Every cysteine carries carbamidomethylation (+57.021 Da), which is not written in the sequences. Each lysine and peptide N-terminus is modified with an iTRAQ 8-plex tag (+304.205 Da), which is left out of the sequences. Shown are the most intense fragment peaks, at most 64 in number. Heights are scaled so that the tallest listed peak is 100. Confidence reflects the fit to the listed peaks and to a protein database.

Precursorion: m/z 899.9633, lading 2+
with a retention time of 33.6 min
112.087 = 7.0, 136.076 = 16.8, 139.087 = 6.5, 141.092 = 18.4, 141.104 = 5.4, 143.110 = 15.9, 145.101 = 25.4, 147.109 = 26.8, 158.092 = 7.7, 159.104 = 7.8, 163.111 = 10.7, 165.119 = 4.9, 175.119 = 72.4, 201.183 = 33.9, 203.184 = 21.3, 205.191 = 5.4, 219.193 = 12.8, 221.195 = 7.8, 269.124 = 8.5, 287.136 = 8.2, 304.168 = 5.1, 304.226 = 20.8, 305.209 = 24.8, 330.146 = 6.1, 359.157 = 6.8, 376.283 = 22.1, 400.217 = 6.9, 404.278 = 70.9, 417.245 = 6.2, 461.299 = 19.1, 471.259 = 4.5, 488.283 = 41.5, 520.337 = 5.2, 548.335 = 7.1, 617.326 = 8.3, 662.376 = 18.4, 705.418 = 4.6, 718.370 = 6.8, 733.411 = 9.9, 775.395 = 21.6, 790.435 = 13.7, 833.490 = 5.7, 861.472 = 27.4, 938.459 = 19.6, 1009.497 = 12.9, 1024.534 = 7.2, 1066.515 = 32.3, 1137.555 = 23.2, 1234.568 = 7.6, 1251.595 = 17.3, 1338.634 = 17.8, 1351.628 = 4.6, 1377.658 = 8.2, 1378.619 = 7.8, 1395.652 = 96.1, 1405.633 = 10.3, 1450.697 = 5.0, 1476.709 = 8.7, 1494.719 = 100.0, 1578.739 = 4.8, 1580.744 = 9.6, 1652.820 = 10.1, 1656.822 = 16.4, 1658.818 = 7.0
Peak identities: R-NH3 immonium 112.087, Y immonium 136.076, y1-NH3 158.092, y1 175.119, y2-NH3 287.136, int(GTEA) 359.157, a1 376.283, y3-NH3 400.217, b1 404.278, y3 417.245, b2 461.299, y4-NH3 471.259, y4 488.283, a3 520.337, b3 548.335, y5 617.326, b4 662.376, a5 705.418, y6 718.370, b5 733.411, y7 775.395, b6 790.435, b7 861.472, y8 938.459, y9 1009.497, b8 1024.534, y10 1066.515, y11 1137.555, y12-NH3 1234.568, y12 1251.595, y13 1338.634, y14-NH3 1378.619, y14 1395.652
Rank 1: VGSNAGAYGTEALER, 99%
PTMs: only the fixed ones
Calculated mass: 1797.9164 Da
Precursor mass error: -2.4 ppm
Share of listed intensity explained: 59%
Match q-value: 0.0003
Taxon: Capra hircus
Observed mass: 1797.912 Da
Residues whose order the peaks leave open: L13-E14

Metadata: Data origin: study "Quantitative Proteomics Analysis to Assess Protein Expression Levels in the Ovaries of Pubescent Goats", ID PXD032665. Organism: Capra hircus. The sample: strain: Anhui white goat; material: ovary; itraq mix: prepubertal and pubertal ovaries. The proteins underwent trypsin digestion. Spectra were acquired on Q Exactive HF.